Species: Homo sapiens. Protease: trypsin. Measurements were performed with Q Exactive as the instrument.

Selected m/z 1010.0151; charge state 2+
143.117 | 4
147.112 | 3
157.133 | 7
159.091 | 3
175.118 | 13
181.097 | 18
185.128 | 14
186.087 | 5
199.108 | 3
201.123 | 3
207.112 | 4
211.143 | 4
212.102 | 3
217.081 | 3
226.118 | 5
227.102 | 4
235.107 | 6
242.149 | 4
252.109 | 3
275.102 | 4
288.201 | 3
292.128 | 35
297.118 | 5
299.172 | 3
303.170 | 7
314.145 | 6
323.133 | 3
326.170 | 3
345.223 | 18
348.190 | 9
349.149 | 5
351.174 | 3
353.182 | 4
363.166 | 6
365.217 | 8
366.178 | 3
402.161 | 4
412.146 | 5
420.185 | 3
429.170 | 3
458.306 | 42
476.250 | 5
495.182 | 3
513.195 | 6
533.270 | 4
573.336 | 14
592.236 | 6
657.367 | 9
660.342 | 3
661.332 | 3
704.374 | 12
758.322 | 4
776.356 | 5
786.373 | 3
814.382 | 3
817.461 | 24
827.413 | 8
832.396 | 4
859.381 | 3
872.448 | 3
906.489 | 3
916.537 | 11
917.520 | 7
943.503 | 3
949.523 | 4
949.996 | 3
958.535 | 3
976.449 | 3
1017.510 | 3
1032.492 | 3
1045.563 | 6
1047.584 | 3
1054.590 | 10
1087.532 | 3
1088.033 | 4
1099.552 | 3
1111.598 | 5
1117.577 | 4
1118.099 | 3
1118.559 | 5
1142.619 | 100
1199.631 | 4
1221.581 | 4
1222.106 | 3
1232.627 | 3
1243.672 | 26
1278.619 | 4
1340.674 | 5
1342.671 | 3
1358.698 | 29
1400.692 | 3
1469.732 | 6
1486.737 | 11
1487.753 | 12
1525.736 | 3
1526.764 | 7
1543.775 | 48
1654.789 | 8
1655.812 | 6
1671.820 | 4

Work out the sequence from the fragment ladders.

Precursor m/z 1010.0151 at 2+ works out to 2018.016 Da neutral mass.

y ions read from the C-terminal end; the starting point is water plus a proton (19.018):
y1 175.118: +156.100 = R
y2 288.201: +113.083 = L/I
y3 345.223: +57.022 = G
y4 458.306: +113.083 = L/I
y5 573.336: +115.030 = D
y6 704.374: +131.038 = M
y7 817.461: +113.087 = L/I
y8 916.537: +99.076 = V
y9 1045.563: +129.026 = E
y10 1142.619: +97.056 = P
y11 1243.672: +101.053 = T
y12 1358.698: +115.026 = D
y13 1486.737: +128.039 = Q
y14 1543.775: +57.038 = G
y15 1671.820: +128.045 = Q
What remains between the final y ion and the whole peptide (MH+)? 347.20 = a gap (residues unknown)

b ions: N-terminus first, starting mass one proton (1.007):
b2 185.128: +184.121 = maybe A + L/I; order not shown
b3 348.190: +163.062 = Y
b4 476.250: +128.060 = Q
b5 533.270: +57.020 = G
b6 661.332: +128.062 = Q
b7 776.356: +115.024 = D

These steps get as far as (184.121 Da)YQGQDTPEVLMDLGLR, leaving the gaps open. L = Leu or Ile.

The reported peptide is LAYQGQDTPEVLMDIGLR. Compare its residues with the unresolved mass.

LA accounts for the 184.121 gap (calc. 184.121).
Whole peptide: calculated 2018.014 Da, measured 2018.016.

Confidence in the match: high, 99%
What each peak is: y1 (175.118) | y2 (288.201) | y3 (345.223) | y4 (458.306) | y5 (573.336) | y6 (704.374) | y7 (817.461) | y8 (916.537) | y9 (1045.563) | y10 (1142.619) | y11 (1243.672) | y12 (1358.698) | y13 (1486.737) | y14 (1543.775) | y15 (1671.820) | b2 (185.128) | b3 (348.190) | b4 (476.250) | b5 (533.270) | b6 (661.332) | b7 (776.356) | y12-H2O (1340.674) | y13-NH3 (1469.732) | y14-NH3 (1526.764) | y15-NH3 (1654.789) | y15-H2O++ (827.413) | b8-H2O (859.381) | a2 (157.133) | internal TP-H2O (181.097) | internal QG (186.087) | internal TP (199.108) | internal AY-CO (207.112) | internal DT (217.081) | internal PE (227.102) | internal AY (235.107) | internal YQ (292.128) | internal QGQ (314.145) | internal PEV (326.170) | internal YQG (349.149) | internal AYQ (363.166) | internal GQDT (402.161) | internal AYQG (420.185) | internal QGQD (429.170) | y13 isotope (1487.753)